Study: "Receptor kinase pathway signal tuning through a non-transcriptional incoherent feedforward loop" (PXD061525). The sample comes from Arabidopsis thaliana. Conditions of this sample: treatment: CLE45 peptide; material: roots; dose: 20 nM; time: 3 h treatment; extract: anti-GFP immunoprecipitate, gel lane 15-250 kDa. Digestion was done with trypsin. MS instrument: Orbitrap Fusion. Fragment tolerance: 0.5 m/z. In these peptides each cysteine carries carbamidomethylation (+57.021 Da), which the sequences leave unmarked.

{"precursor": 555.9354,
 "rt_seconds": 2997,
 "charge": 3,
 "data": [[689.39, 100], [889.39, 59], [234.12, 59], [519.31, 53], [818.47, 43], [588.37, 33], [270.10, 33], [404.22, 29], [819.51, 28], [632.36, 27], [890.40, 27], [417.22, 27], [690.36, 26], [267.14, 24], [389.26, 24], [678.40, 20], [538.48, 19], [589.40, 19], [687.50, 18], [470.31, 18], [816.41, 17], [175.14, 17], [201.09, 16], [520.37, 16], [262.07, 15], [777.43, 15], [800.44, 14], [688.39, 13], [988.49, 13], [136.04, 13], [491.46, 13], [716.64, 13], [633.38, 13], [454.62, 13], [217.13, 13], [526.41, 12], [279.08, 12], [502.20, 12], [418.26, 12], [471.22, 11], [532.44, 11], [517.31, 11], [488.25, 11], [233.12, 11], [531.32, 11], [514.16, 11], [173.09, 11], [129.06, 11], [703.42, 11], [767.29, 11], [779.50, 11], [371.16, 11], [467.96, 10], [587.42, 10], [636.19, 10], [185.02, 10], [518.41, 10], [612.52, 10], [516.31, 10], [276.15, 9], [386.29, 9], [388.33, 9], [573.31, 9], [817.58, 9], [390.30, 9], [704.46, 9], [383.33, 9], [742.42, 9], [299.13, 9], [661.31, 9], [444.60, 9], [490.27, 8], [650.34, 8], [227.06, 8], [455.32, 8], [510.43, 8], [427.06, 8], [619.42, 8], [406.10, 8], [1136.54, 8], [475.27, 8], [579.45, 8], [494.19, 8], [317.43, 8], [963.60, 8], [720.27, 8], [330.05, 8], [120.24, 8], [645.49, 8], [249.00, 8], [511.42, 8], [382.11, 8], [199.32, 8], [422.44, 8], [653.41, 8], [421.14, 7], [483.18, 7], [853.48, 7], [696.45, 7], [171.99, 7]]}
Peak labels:
  120.24 immonium F
  175.14 y1
  234.12 a2
  262.07 b2
  276.15 y2
  389.26 b7 2+
  404.22 y3
  502.20 y4-NH3
  519.31 y4
  520.37 y4 iso1
  531.32 b5
  632.36 y5
  633.38 y5 iso1
  645.49 y12-H2O 2+
  650.34 a6
  661.31 b6-NH3
  678.40 b6
  689.39 y6
  690.36 y6 iso1
  777.43 b7
  818.47 y7
  819.51 y7 iso1
  889.39 y8
  890.40 y8 iso1
  988.49 y9
Match: NFPGDFVAEGLDQTR - near certain, 99%
Mods: none; Calculated mass: 1664.7794 Da; Measured neutral mass: 1664.784 Da; Residues whose order the peaks leave open: N1-F2, P3-D5